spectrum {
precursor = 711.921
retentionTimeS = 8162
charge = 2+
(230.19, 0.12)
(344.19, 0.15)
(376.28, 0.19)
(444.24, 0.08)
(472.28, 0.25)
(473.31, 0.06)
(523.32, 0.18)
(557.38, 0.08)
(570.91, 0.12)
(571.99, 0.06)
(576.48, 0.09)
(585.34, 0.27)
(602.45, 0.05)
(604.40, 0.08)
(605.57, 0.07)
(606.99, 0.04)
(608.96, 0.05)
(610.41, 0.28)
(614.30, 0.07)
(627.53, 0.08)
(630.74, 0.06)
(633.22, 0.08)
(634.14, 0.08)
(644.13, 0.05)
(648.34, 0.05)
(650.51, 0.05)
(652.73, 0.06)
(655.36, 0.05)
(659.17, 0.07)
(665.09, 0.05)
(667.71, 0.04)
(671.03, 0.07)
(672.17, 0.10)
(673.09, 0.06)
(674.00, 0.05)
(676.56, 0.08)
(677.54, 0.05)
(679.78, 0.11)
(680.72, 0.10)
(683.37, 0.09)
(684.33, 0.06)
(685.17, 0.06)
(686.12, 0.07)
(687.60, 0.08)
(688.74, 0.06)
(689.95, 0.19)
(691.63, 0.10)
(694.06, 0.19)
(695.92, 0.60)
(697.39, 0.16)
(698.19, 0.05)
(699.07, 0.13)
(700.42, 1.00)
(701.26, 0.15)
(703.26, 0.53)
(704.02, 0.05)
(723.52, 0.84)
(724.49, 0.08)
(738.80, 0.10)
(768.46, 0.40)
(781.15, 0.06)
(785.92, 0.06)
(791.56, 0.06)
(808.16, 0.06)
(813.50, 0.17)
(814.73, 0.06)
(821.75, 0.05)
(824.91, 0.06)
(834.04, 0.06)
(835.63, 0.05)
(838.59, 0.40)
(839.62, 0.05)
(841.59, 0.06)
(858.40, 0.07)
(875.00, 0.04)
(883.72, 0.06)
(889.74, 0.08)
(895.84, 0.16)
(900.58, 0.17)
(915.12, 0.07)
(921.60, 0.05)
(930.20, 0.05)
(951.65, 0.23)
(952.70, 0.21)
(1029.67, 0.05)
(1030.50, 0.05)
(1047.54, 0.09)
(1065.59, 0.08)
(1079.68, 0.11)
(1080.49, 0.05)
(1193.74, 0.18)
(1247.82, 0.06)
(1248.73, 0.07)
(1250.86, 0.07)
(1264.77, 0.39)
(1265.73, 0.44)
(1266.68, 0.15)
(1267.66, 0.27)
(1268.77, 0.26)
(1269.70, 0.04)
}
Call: (+229.16)-NQIDLSFK(+229.16)
Conf.: 0.99
Molecular formula: C59[13C]8H109N13[15N]2O18
Monoisotopic mass: 1421.8284 Da
Cleavages seen: 7 of 7
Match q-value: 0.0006
Protein match: Glomulin (Glmn, Q8BZM1)
Location: 425-432
Organism: Mus musculus
Order not fixed by the main ion series: none
Fragment assignments: 700.42 -> b4, 723.52 -> y4, 703.26 -> precursor-H2O(2+), 838.59 -> y5, 610.41 -> y3, 585.34 -> b3, 472.28 -> b2, 951.65 -> y6, 376.28 -> y1, 523.32 -> y2, 813.50 -> b5, 900.58 -> b6, 701.26 -> b4 13C, 344.19 -> b1, 1079.68 -> y7, 683.37 -> b4-NH3, 1047.54 -> b7, 557.38 -> a3, 444.24 -> a2, 724.49 -> y4 13C, 473.31 -> b2 13C, 839.62 -> y5 13C, 1030.50 -> b7-NH3, 1029.67 -> b7-H2O, 1080.49 -> y7 13C

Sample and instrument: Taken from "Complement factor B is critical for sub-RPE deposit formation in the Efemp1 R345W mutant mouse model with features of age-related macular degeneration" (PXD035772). The material is from Mus musculus. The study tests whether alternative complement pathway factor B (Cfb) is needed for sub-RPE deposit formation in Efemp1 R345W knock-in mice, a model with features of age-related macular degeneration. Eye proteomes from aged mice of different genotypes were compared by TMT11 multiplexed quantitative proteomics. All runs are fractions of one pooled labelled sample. Protein digestion was performed with trypsin. MS/MS on Orbitrap Fusion Lumos, fragmentation by CID. MS2 resolution: low (0.5 m/z tolerance).